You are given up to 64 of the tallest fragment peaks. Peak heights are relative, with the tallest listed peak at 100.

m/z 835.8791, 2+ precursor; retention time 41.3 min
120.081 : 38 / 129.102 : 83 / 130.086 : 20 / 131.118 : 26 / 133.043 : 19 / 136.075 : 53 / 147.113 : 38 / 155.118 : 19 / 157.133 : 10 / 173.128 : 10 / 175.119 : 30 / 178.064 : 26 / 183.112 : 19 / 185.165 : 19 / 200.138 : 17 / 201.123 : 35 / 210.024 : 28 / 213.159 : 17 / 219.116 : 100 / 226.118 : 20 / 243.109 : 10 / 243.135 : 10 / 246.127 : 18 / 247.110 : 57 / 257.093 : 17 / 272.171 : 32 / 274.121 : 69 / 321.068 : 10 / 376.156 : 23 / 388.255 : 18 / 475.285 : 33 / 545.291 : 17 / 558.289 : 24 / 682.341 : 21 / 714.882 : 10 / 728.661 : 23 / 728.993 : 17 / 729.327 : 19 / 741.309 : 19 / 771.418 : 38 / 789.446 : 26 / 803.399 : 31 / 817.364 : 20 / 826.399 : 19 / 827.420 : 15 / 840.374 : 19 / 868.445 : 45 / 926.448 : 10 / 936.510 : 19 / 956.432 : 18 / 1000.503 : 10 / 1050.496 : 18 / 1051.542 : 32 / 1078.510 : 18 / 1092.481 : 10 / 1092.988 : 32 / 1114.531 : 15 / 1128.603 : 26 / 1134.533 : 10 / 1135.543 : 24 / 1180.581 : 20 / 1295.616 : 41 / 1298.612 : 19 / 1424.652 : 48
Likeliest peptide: M[+15.9949]VEDEDFSNISGLAK [0.99]
Modifications: oxidation on M1
Precursor error: -4.1 ppm
Bond coverage: 9 of 14
Order not shown by the fragments: M1-V2, S8-I10, G12-A14
Annotation:
120.081 : 38 [Imm-F] / 129.102 : 83 [y1-H2O] / 130.086 : 20 [y1-NH3] / 131.118 : 26 [?] / 133.043 : 19 [?] / 136.075 : 53 [?] / 147.113 : 38 [y1] / 155.118 : 19 [?] / 157.133 : 10 [?] / 173.128 : 10 [?] / 175.119 : 30 [?] / 178.064 : 26 [?] / 183.112 : 19 [b2-CH4SO] / 185.165 : 19 [?] / 200.138 : 17 [y2-H2O] / 201.123 : 35 [y2-NH3] / 210.024 : 28 [?] / 213.159 : 17 [?] / 219.116 : 100 [a2] / 226.118 : 20 [?] / 243.109 : 10 [?] / 243.135 : 10 [?] / 246.127 : 18 [?] / 247.110 : 57 [b2] / 257.093 : 17 [?] / 272.171 : 32 [?] / 274.121 : 69 [?] / 321.068 : 10 [?] / 376.156 : 23 [b3] / 388.255 : 18 [y4] / 475.285 : 33 [y5] / 545.291 : 17 [?] / 558.289 : 24 [?] / 682.341 : 21 [?] / 714.882 : 10 [?] / 728.661 : 23 [?] / 728.993 : 17 [?] / 729.327 : 19 [?] / 741.309 : 19 [?] / 771.418 : 38 [?] / 789.446 : 26 [y8] / 803.399 : 31 [?] / 817.364 : 20 [?] / 826.399 : 19 [?] / 827.420 : 15 [?] / 840.374 : 19 [?] / 868.445 : 45 [?] / 926.448 : 10 [?] / 936.510 : 19 [y9] / 956.432 : 18 [?] / 1000.503 : 10 [?] / 1050.496 : 18 [?] / 1051.542 : 32 [y10] / 1078.510 : 18 [?] / 1092.481 : 10 [?] / 1092.988 : 32 [?] / 1114.531 : 15 [?] / 1128.603 : 26 [?] / 1134.533 : 10 [?] / 1135.543 : 24 [?] / 1180.581 : 20 [y11] / 1295.616 : 41 [y12] / 1298.612 : 19 [?] / 1424.652 : 48 [y13]

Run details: Digested with trypsin. Method used for fragmentation: HCD.